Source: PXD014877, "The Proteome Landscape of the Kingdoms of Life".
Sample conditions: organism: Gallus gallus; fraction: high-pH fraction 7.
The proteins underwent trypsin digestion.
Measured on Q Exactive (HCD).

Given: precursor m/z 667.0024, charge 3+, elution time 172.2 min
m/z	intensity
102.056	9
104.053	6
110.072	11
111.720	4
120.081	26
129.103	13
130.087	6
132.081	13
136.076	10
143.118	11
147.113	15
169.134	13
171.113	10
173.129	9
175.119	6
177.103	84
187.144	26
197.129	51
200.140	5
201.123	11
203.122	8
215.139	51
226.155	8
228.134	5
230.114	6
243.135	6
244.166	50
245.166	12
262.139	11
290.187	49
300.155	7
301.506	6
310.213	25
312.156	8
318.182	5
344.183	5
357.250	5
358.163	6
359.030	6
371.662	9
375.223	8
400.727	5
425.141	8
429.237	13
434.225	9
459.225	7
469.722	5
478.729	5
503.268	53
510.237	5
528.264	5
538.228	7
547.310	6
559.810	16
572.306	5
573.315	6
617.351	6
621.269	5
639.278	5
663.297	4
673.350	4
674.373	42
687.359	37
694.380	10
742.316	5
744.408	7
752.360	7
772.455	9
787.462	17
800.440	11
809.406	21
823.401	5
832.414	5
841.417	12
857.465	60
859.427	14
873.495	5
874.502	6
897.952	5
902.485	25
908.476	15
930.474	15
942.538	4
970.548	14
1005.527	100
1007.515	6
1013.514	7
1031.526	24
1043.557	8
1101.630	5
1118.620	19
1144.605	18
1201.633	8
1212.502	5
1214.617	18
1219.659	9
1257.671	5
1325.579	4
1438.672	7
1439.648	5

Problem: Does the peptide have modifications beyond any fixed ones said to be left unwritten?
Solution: Yes, the peptide is modified: carbamidomethylation on the N-terminus and carbamidomethylation on C12.

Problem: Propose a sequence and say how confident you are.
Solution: (+57.02)-FLDGDHLTLADC(+57.02)NLLPK - 90%

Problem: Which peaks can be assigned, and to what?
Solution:
- a1, 177.10
- y2, 244.17
- a2, 290.19
- immonium F, 120.08
- y10, 1144.61
- y1, 147.11
- y8, 930.47
- y7, 859.43
- y1-H2O, 129.10
- y15^2+, 841.42
- immonium H, 110.07
- b6^2+, 371.66
- y2-H2O, 226.16
- y9, 1043.56
- int(DGDH), 425.14
- y6, 744.41
- int(LAD), 300.16
- y1-NH3, 130.09
- b6, 742.32
- b8^2+, 478.73
- y15-H2O^2+, 832.41
- y3, 357.25
- b2, 318.18
- b8-H2O^2+, 469.72
- y16^2+, 897.95

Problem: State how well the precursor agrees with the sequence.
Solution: m/z (calc) = 667.0033; error = -1.3 ppm.

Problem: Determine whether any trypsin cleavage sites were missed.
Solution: No, none.